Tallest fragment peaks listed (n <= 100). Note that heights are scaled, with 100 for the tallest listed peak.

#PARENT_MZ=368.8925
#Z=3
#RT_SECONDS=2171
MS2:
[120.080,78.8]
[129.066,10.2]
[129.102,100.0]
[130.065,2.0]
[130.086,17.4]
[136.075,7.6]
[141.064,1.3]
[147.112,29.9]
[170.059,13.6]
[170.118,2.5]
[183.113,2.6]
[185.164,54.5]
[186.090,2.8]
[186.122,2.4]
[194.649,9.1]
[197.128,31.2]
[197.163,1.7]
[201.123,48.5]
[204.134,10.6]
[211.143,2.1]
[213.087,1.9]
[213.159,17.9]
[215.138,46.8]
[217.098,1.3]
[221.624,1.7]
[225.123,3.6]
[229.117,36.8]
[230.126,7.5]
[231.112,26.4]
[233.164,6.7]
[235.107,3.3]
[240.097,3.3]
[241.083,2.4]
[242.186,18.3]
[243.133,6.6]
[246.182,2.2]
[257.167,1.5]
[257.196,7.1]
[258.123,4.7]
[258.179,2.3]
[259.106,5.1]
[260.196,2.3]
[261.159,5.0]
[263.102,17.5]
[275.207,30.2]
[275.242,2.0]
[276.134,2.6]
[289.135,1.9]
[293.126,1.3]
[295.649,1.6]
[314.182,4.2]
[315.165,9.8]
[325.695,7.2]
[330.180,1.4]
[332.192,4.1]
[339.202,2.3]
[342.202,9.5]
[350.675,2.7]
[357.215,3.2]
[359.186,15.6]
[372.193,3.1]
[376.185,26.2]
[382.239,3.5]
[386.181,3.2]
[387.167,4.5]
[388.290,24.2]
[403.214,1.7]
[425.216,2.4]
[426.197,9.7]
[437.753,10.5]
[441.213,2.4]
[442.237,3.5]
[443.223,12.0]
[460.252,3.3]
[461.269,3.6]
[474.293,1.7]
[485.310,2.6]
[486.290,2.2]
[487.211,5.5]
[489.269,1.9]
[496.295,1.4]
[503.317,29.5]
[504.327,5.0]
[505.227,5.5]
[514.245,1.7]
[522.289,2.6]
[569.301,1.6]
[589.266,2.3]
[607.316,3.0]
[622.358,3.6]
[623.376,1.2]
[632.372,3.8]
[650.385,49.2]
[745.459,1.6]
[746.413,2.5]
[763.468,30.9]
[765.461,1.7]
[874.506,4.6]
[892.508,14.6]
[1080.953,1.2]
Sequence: IVEIFDLKK (99%)
Modifications: none | Calculated monoisotopic mass: 1103.6590 Da | Bond coverage: 8 of 8 | Precursor neutral mass: 1103.656 Da | Order not shown by the fragments: none
Identified fragments: 129.102 y1-H2O+ | 120.080 immonium F | 185.164 a2+ | 650.385 y5+ | 201.123 internal VE-CO | 215.138 internal EI-CO | 229.117 internal VE | 763.468 y6+ | 275.207 y2+ | 147.112 y1+ | 503.317 y4+ | 376.185 internal IFD | 388.290 y3+ | 242.186 internal LK | 213.159 b2+ | 263.102 internal FD | 130.086 y1-NH3+ | 892.508 y7+ | 437.753 y7-H2O++ | 342.202 b3+ | 194.649 y3++ | 325.695 y5++ | 257.196 y2-H2O+ | 233.164 internal IF-CO | 243.133 internal EI | 505.227 internal EIFD | 261.159 internal IF | 874.506 y7-H2O+ | 632.372 y5-H2O+ | 225.123 internal EI-H2O | 382.239 y6++ | 235.107 internal FD-CO | 357.215 internal DLK | 485.310 y4-H2O+ | 258.179 y2-NH3+ | 486.290 y4-NH3+ | 489.269 internal VEIF | 745.459 y6-H2O+ | 496.295 y8++

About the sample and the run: The proteins were cleaved with trypsin. Acquisition details: instrument Orbitrap Exploris 480, fragmentation HCD.